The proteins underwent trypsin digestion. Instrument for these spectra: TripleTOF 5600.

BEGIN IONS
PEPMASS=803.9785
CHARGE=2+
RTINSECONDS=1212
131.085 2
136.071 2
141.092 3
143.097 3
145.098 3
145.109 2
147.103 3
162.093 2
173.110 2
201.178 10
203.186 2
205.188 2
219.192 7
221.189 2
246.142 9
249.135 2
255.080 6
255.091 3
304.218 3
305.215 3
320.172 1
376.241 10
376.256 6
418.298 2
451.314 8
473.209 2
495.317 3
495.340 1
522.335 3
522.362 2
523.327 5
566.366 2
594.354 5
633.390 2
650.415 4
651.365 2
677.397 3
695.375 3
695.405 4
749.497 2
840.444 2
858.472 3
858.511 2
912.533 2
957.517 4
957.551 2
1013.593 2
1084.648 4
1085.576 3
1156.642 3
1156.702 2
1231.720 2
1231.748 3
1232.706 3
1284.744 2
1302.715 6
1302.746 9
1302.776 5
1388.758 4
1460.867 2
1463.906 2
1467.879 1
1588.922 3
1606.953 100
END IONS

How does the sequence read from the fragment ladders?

Converting the precursor at m/z 803.9785 (2+) to neutral mass gives 1605.942 Da.

In the y series, reading runs from the C-terminus and begins at water plus a proton (19.018):
y1 451.314: +432.296 = K(+304.21)
y2 522.362: +71.048 = A
y3 650.415: +128.053 = Q
y4 749.497: +99.082 = V
y6 1013.593: +264.096 = tentatively T + Y, order unknown
y7 1084.648: +71.055 = A
y8 1231.720: +147.072 = F
From the end of the y ladder to the whole peptide (MH+): 375.23 = A with the terminal +304.21

The b ions, taken from the N-terminus, build up from a proton (1.007):
b1 376.256: +375.249 = A with the terminal +304.21
b2 523.327: +147.071 = F
b3 594.354: +71.027 = A
b4 695.405: +101.051 = T
b5 858.472: +163.067 = Y
b6 957.551: +99.079 = V
b8 1156.642: +199.091 = tentatively A + Q, order unknown
Last b ion to whole peptide (MH+, less water): 432.30 = K(+304.21)

The match is the peptide [iTRAQ8plex]-AFATYVQAK[iTRAQ8plex]. Its calculated mass is 1605.934 Da.

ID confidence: 99%
Labelled peaks: 305.22 tag ion | 376.26 b1 | 451.31 y1 | 495.32 a2 | 522.36 y2 | 523.33 b2 | 566.37 a3 | 594.35 b3 | 633.39 y3-NH3 | 650.42 y3 | 677.40 b4-H2O | 695.41 b4 | 749.50 y4 | 840.44 b5-H2O | 858.47 b5 | 912.53 y5 | 957.55 b6 | 1013.59 y6 | 1084.65 y7 | 1085.58 b7 | 1156.64 b8 | 1231.72 y8 | 1606.95 prec